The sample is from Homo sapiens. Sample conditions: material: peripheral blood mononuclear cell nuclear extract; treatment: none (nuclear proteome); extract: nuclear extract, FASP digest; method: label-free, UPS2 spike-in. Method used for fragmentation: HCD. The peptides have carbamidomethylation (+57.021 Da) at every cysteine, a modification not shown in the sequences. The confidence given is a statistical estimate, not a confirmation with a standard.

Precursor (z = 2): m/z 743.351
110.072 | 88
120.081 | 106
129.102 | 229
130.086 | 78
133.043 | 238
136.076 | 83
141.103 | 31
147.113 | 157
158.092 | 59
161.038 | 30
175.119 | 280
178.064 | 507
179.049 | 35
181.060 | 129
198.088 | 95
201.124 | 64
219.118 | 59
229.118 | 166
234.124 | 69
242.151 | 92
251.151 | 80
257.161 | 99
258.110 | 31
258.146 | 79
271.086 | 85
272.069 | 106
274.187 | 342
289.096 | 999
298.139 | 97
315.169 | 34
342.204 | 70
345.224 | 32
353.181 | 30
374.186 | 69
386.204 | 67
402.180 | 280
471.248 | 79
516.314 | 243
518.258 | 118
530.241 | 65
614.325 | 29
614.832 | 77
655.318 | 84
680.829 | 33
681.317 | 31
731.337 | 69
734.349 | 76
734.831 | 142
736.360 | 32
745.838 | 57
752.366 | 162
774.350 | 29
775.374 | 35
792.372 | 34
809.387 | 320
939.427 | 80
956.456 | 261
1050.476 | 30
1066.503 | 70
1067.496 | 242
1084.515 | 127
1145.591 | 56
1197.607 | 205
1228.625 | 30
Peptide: CQIQFGPHNEQK
Probability: 0.99
Share of listed intensity explained: 61%; Protein: Talin-1 (TLN1, Q9Y490); Location: 243-254; Neutral mass: 1484.687 Da; Residues whose order the peaks leave open: C1-Q2, N9-Q11
Interpreted peaks: 289.096 b2, 809.387 y7, 402.180 b3, 956.456 y8, 1067.496 y9-NH3, 133.043 a1, 129.102 y1-H2O, 1197.607 y10, 752.366 y6, 147.113 y1, 734.831 precursor-NH3 2+, 1084.515 y9, 518.258 y4, 120.081 Imm-F, 272.069 b2-NH3, 257.161 y2-H2O, 242.151 int(QI), 110.072 Imm-H, 271.086 b2-H2O, 655.318 y5, 939.427 y8-NH3, 258.146 y2-NH3, 130.086 y1-NH3, 734.349 precursor-H2O 2+, 1066.503 y9-H2O, 374.186 a3, 386.204 y3-H2O, 530.241 b4, 792.372 y7-NH3, 258.110 int(EQ)